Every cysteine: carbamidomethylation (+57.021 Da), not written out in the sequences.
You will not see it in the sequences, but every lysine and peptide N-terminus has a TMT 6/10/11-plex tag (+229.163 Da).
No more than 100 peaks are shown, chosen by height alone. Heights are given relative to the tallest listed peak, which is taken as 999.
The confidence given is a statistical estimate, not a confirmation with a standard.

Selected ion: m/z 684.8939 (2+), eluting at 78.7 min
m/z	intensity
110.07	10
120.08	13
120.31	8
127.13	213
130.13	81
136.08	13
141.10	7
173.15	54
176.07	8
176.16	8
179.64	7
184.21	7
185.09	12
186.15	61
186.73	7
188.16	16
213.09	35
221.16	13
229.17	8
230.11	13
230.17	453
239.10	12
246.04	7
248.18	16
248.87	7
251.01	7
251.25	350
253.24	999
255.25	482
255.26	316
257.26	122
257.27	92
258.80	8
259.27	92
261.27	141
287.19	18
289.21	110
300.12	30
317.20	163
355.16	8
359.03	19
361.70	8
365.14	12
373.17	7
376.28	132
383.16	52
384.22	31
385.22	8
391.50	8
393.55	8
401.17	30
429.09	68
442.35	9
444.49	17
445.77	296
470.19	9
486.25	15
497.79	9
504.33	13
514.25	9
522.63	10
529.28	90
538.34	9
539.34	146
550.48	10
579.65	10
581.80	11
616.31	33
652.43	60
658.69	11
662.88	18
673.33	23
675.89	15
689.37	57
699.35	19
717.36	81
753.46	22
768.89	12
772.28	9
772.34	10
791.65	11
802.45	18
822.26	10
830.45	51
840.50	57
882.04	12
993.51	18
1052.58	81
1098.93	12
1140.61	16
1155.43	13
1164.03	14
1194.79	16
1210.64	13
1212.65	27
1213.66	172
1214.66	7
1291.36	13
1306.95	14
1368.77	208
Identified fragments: y1 = 376.28 | y2 = 539.34 | y3 = 652.43 | y4 = 753.46 | y5 = 840.50 | y7 = 1052.58 | b1 = 317.20 | b3 = 529.28 | b4 = 616.31 | b5 = 717.36 | b6 = 830.45 | b7 = 993.51 | b5-H2O = 699.35 | a1 = 289.21 | a5 = 689.37 | a6 = 802.45 | p-H2O 2+ = 675.89 | p = 1368.77 | imm Y = 136.08 | cleaved tag = 230.17 | tag reporter = 127.13 | tag reporter = 130.13
Hits:
- SPDSTIYK (prob. 0.99)
Elemental formula: C56[13C]8H103N11[15N]2O19 | Monoisotopic mass: 1367.7702 Da | Precursor mass error: +2.2 ppm | Cleavages seen: 6 of 7 | Taxon: Cyprinodon variegatus | Precursor neutral mass: 1367.773 Da | Order not fixed by the main ion series: P2-D3

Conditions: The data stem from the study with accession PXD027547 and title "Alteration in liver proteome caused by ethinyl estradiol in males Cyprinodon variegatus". This sample is of Cyprinodon variegatus origin. Experimental condition: run type: fraction series; material: liver; sex: male; TMT mix: 5 ethinyl estradiol 100 ng/L pools and 5 solvent control (DMSO) pools; time: 7 days exposure. Protease used: trypsin. These spectra were measured on LTQ Orbitrap Elite.